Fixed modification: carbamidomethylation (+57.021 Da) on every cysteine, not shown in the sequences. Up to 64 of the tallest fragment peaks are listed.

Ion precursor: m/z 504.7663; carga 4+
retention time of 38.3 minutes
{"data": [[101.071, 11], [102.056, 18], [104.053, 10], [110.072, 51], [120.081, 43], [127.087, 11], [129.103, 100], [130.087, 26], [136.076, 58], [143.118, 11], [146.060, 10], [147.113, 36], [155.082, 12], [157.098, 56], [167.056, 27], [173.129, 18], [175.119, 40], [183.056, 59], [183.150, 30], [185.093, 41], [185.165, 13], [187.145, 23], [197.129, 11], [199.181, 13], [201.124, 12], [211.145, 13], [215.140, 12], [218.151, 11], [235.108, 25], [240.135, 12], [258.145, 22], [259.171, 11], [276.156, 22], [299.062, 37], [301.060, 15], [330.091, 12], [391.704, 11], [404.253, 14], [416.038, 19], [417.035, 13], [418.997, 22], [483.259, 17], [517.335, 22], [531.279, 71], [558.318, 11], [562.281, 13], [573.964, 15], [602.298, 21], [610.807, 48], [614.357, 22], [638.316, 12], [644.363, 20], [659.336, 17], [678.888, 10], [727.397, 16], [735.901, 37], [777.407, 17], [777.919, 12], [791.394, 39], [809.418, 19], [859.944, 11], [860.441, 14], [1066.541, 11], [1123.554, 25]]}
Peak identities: 147.113 = y1 +K | 276.156 = y2 +E | 404.253 = y3 +K | 517.335 = y4 +L | 259.171 = y4^2+ | 614.357 = y10^2+ | 735.901 = y12^2+ +DQ | 809.418 = y13^2+ +M(ox) | 859.944 = y14^2+ +T | 185.093 = b2 +SP | 129.103 = y1-H2O | 130.087 = y1-NH3 | 258.145 = y2-H2O | 157.098 = a2 | 101.071 = immonium Q | 102.056 = immonium E | 104.053 = immonium M | 860.441 = y14^2+ isotope
Top candidate: SPLTM(ox)DQIRPNTELKEK
Confidence: 99%
Other candidates: none in contention
Chemical formula: C85H146N24O30S
Theoretical neutral mass: 2015.0357 Da
Error: +0.2 ppm
Matched intensity: 33%
Protein match: Ubiquitin conjugation factor E4 A (UBE4A, Q14139)
Taxon: Homo sapiens
Observed mass: 2015.036 Da
Order taken from the database: S1-P2, D6-Q7, I8-E13

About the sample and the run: The sample was sourced from Homo sapiens. Protease used: trypsin. Fragmentation type: HCD.